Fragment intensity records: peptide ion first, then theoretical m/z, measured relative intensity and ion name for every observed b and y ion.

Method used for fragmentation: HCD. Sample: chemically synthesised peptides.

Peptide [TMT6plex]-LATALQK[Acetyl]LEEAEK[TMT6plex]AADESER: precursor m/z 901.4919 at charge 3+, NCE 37
(520.236 : 999) = y4
(343.254 : 539) = b1
(175.119 : 529) = y1
(586.376 : 509) = b4
(414.291 : 380) = b2
(699.460 : 380) = b5
(827.519 : 360) = b6
(1092.120 : 360) = b16 2+
(499.316 : 350) = b7 2+
(391.194 : 340) = y3
(515.339 : 310) = b3
(567.801 : 310) = y8 2+
(667.841 : 310) = y10 2+
(732.362 : 230) = y11 2+
(1180.611 : 220) = y19 2+
(997.624 : 210) = b7
(777.337 : 200) = y7
(1264.678 : 160) = b19 2+
(706.300 : 150) = y6
(1145.092 : 150) = y18 2+
(963.569 : 140) = b13 2+
(853.426 : 130) = y13 2+
(635.263 : 120) = y5
(938.479 : 120) = y14 2+
(1059.050 : 110) = y16 2+
(1094.568 : 100) = y17 2+
(796.884 : 90) = y12 2+
(1002.508 : 90) = y15 2+
(1110.708 : 90) = b8
(1239.751 : 90) = b9
(1334.675 : 90) = y10
(999.088 : 80) = b14 2+
(632.323 : 70) = y9 2+
(1134.595 : 70) = y8
(1156.641 : 70) = b17 2+
(1592.760 : 70) = y12
(1034.606 : 60) = b15 2+
(1368.794 : 60) = b10
(1463.718 : 60) = y11
(304.162 : 50) = y2
(1263.638 : 50) = y9
(1705.844 : 50) = y13
(1439.831 : 30) = b11
(1568.873 : 30) = b12
(555.858 : 20) = b8 2+
(1200.157 : 10) = b18 2+

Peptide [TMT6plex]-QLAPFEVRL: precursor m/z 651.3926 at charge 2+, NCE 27
(387.271 : 999) = y3
(915.514 : 490) = b6
(585.845 : 450) = b8 2+
(542.350 : 390) = b3
(358.229 : 290) = b1
(471.313 : 160) = b2
(760.435 : 140) = y6
(944.556 : 130) = y8
(831.472 : 100) = y7
(786.471 : 40) = b5
(288.203 : 30) = y2
(1014.582 : 30) = b7

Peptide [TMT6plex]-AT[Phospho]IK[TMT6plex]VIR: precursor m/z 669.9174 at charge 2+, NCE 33
(175.119 : 999) = y1
(857.613 : 899) = y5
(301.207 : 370) = b1
(482.221 : 370) = b2
(744.529 : 320) = y4
(288.203 : 300) = y2
(387.271 : 300) = y3
(429.310 : 260) = y5 2+
(582.862 : 130) = b6 2+
(1164.716 : 110) = b6
(526.320 : 100) = b5 2+
(952.563 : 100) = b4
(372.768 : 90) = y4 2+
(595.305 : 90) = b3
(1051.632 : 90) = b5
(476.785 : 70) = b4 2+

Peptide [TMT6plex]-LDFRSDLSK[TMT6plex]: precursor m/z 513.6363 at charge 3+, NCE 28
(541.314 : 999) = y7 2+
(458.281 : 619) = b2
(482.258 : 210) = b6 2+
(576.392 : 110) = y3
(463.308 : 80) = y2
(376.276 : 30) = y1
(381.229 : 30) = b4 2+
(778.451 : 20) = y5
(343.254 : 10) = b1
(538.801 : 10) = b7 2+

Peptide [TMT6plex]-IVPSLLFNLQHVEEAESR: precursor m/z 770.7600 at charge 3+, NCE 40
(739.492 : 999) = b5
(442.323 : 909) = b2
(343.254 : 659) = b1
(852.576 : 609) = b6
(626.407 : 539) = b4
(819.384 : 519) = y7
(262.151 : 500) = y2
(956.443 : 470) = y8
(720.316 : 430) = y6
(175.119 : 260) = y1
(462.231 : 260) = y4
(591.273 : 220) = y5
(1084.502 : 160) = y9
(1113.687 : 160) = b8
(999.644 : 120) = b7
(478.725 : 100) = y8 2+
(1197.586 : 90) = y10
(1311.629 : 90) = y11
(1458.697 : 70) = y12
(1354.830 : 50) = b10
(391.194 : 40) = y3
(1226.771 : 30) = b9
(539.375 : 20) = b3

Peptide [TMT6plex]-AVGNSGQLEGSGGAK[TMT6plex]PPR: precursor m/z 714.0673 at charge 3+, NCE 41
(843.452 : 999) = b7
(369.224 : 949) = y3
(301.207 : 899) = b1
(571.340 : 779) = b4
(1055.616 : 729) = y9
(715.394 : 689) = b6
(400.276 : 599) = b2
(1184.658 : 490) = y10
(658.372 : 440) = b5
(528.312 : 420) = y9 2+
(457.297 : 410) = b3
(175.119 : 330) = y1
(911.562 : 290) = y7
(998.594 : 220) = y8
(1297.743 : 220) = y11
(956.536 : 200) = b8
(592.833 : 150) = y10 2+
(649.375 : 130) = y11 2+
(870.963 : 130) = y16 2+
(854.541 : 120) = y6
(272.172 : 110) = y2
(456.285 : 110) = y7 2+
(920.497 : 110) = y17 2+
(1085.579 : 110) = b9
(726.482 : 90) = y4
(785.431 : 90) = y14 2+
(842.452 : 90) = y15 2+
(886.489 : 90) = b15 2+
(741.915 : 80) = y13 2+
(499.801 : 70) = y8 2+
(797.519 : 60) = y5
(1414.712 : 60) = b14
(1482.823 : 60) = y13
(1569.855 : 60) = y14
(1142.600 : 50) = b10
(363.745 : 40) = y4 2+
(399.263 : 40) = y5 2+
(427.774 : 40) = y6 2+
(713.404 : 40) = y12 2+
(1229.632 : 20) = b11
(1286.654 : 20) = b12
(1343.675 : 20) = b13
(1425.801 : 20) = y12
(1740.919 : 20) = y16

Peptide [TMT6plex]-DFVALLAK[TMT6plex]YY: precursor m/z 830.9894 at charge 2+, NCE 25
(591.334 : 999) = b3
(345.197 : 666) = b1
(492.266 : 666) = b2
(658.921 : 666) = b8 2+
(662.371 : 666) = b4
(773.440 : 666) = y4
(775.455 : 666) = b5
(888.539 : 666) = b6
(702.402 : 333) = y3
(740.452 : 333) = b9 2+
(886.524 : 333) = y5

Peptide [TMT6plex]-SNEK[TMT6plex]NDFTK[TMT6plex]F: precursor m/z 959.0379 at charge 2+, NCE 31
(771.460 : 999) = y4
(1146.615 : 739) = b6
(876.498 : 689) = b9 2+
(573.811 : 370) = b6 2+
(886.487 : 370) = y5
(523.344 : 330) = y2
(624.392 : 240) = y3
(679.398 : 240) = y7 2+
(560.288 : 230) = b3
(317.202 : 170) = b1
(800.940 : 150) = y9 2+
(917.546 : 140) = b4
(1000.530 : 140) = y6
(431.245 : 130) = b2
(1357.788 : 90) = y7
(1293.684 : 80) = b7
(743.919 : 60) = y8 2+
(1394.732 : 50) = b8
(697.869 : 40) = b8 2+
(647.346 : 30) = b7 2+

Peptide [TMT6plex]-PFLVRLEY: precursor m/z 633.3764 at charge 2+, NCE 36
(587.375 : 999) = b3
(421.776 : 539) = b5 2+
(542.839 : 509) = b7 2+
(686.444 : 430) = b4
(182.081 : 350) = y1
(474.291 : 300) = b2
(792.461 : 160) = y6
(679.377 : 150) = y5
(580.309 : 100) = y4

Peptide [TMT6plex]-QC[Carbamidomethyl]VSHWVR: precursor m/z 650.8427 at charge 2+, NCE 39
(175.119 : 999) = y1
(704.360 : 340) = b4
(421.213 : 300) = b5 2+
(841.419 : 250) = b5
(518.259 : 190) = b2
(943.457 : 180) = y7
(617.328 : 170) = b3
(358.229 : 160) = b1
(1126.567 : 110) = b7
(597.326 : 100) = y4
(514.253 : 90) = b6 2+
(684.358 : 90) = y5
(783.426 : 90) = y6
(274.187 : 80) = y2
(460.267 : 80) = y3

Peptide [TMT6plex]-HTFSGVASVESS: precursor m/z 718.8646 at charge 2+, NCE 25
(666.343 : 999) = b11 2+
(622.827 : 760) = b10 2+
(508.772 : 488) = b8 2+
(465.256 : 352) = b7 2+
(858.467 : 250) = b6
(929.504 : 238) = b7
(429.737 : 216) = b6 2+
(322.124 : 136) = y3
(1016.536 : 125) = b8
(1115.605 : 125) = b9
(193.082 : 91) = y2
(558.306 : 79) = b9 2+
(615.345 : 68) = b3
(421.193 : 57) = y4
(1244.647 : 57) = b10
(106.050 : 45) = y1
(759.399 : 45) = b5
(367.229 : 34) = b1

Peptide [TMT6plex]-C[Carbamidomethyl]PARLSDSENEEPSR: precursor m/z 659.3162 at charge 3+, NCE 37
(515.271 : 999) = b7 2+
(359.204 : 729) = y3
(809.372 : 639) = b12 2+
(947.406 : 609) = y8
(744.851 : 509) = b11 2+
(390.201 : 410) = b1
(175.119 : 370) = y1
(731.332 : 370) = y6
(745.348 : 360) = y13 2+
(623.308 : 280) = b9 2+
(488.246 : 270) = y4
(680.330 : 260) = b10 2+
(793.874 : 240) = y14 2+
(357.700 : 190) = b4 2+
(1149.465 : 120) = y10
(617.289 : 110) = y5
(901.415 : 110) = b14 2+
(1262.550 : 110) = y11
(558.291 : 100) = b3
(1062.433 : 90) = y9
(860.374 : 80) = y7
(457.758 : 50) = b6 2+
(558.787 : 40) = b8 2+
(414.242 : 30) = b5 2+
(857.899 : 30) = b13 2+
(262.151 : 10) = y2

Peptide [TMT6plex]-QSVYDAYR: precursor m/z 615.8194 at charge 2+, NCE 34
(409.219 : 999) = y3
(175.119 : 490) = y1
(822.419 : 390) = b5
(358.229 : 240) = b1
(544.329 : 160) = b3
(893.457 : 120) = b6
(445.261 : 100) = b2
(873.410 : 90) = y7
(707.393 : 50) = b4
(338.182 : 40) = y2
(1056.520 : 40) = b7
(687.310 : 30) = y5
(524.246 : 20) = y4
(786.378 : 20) = y6

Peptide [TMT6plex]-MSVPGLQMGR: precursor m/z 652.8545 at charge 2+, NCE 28
(547.311 : 999) = b3
(758.398 : 999) = y7
(175.119 : 749) = y1
(448.243 : 749) = b2
(361.211 : 500) = b1
(644.364 : 500) = b4
(701.385 : 500) = b5
(944.498 : 500) = y9
(814.469 : 250) = b6
(942.528 : 250) = b7
(1130.590 : 250) = b9